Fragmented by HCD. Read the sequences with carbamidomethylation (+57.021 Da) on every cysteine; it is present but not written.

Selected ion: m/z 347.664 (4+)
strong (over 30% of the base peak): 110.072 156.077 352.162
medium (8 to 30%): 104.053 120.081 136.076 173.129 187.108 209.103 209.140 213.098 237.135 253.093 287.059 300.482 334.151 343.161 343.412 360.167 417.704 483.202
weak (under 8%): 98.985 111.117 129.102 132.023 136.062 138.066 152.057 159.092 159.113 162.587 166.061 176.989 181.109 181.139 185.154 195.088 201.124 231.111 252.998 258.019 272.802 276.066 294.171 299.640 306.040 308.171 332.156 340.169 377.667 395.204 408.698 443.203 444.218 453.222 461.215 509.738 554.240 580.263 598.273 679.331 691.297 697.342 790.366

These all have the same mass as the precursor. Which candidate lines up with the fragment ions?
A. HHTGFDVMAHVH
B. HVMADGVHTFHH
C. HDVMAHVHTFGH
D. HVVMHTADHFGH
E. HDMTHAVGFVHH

Answer: C
b and y ions with a match: 3 for A, 4 for B, 16 for C, 4 for D and 2 for E.

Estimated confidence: very strong
Peak labels:
- 104.053: imm M
- 110.072: imm H
- 120.081: imm F
- 138.066: y1-H2O
- 156.077: y1
- 181.109: AH-CO internal
- 195.088: y2-H2O
- 209.103: AH internal
- 209.140: HV-CO internal
- 213.098: y2
- 231.111: y4++
- 237.135: HV internal
- 253.093: b2
- 299.640: y5++
- 308.171: AHV internal
- 334.151: b3-H2O
- 340.169: y6-H2O++
- 343.161: p-H2O++++
- 343.412: p-H2O++++ isotope
- 352.162: b3
- 360.167: y3
- 408.698: y7-H2O++
- 417.704: y7++
- 443.203: y4-H2O
- 444.218: y8-H2O++
- 453.222: y8++
- 461.215: y4
- 483.202: b4
- 509.738: y9-H2O++
- 554.240: b5
- 580.263: y5-H2O
- 598.273: y5
- 679.331: y6-H2O
- 691.297: b6
- 697.342: y6
- 790.366: b7